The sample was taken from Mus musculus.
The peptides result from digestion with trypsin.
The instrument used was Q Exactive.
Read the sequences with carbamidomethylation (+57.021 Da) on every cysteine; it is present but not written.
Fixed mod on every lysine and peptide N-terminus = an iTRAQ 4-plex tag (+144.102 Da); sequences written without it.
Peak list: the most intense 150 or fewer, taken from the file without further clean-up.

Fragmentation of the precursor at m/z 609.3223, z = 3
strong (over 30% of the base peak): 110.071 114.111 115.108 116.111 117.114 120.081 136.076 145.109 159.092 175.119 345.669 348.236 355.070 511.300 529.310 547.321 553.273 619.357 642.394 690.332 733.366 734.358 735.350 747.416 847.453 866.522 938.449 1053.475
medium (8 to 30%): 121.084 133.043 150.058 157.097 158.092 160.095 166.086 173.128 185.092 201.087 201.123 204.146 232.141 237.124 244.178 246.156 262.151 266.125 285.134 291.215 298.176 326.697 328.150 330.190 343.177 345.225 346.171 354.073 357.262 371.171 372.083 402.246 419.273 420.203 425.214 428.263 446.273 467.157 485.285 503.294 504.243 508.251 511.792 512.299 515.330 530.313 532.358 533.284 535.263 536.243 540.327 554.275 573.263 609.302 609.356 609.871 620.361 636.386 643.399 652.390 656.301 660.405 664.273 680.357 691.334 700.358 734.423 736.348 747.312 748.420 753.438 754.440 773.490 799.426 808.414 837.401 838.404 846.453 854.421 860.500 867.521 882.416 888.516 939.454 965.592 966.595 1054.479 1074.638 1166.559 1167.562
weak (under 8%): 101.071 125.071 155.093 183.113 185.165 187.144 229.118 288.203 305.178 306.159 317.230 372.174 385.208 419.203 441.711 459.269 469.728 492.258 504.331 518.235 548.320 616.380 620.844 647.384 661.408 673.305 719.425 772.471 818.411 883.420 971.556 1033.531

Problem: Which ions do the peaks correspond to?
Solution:
ion	m/z
Q immonium	101.07
H immonium	110.07
reporter	114.11
reporter	115.11
reporter	116.11
reporter	117.11
F immonium	120.08
F immonium 13C	121.08
Y immonium	136.08
tag ion	145.11
y1-NH3+	158.09
y1+	175.12
int(ID-CO)	201.12
a1+	204.15
int(ID)	229.12
b1+	232.14
y2+	262.15
int(HQ)	266.13
int(FH)	285.13
a2+	317.23
b2+	345.23
y5++	345.67
y5++ 13C	346.17
y6++	419.20
y3+	425.21
b3-H2O+	428.26
b3+	446.27
y7++	469.73
y8-H2O++	518.24
b4-H2O+	529.31
b4-H2O+ 13C	530.31
y4-H2O+	535.26
y4-NH3+	536.24
b4+	547.32
b4+ 13C	548.32
y4+	553.27
y4+ 13C	554.28
b5-H2O+	642.39
b5-H2O+ 13C	643.40
b5+	660.41
b5+ 13C	661.41
y5-NH3+	673.31
y5+	690.33
y5+ 13C	691.33
b6+	773.49
y6+	837.40
y6+ 13C	838.40
b7+	888.52
y7+	938.45
y7+ 13C	939.45
b8-H2O+	971.56
y8+	1053.48
y8+ 13C	1054.48
y9+	1166.56
y9+ 13C	1167.56

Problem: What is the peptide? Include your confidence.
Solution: SITTIIDTFHQYSR (0.99)

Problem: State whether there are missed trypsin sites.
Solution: The peptide contains none.

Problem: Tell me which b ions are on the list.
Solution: b1, b2, b3, b4, b5, b6 and b7.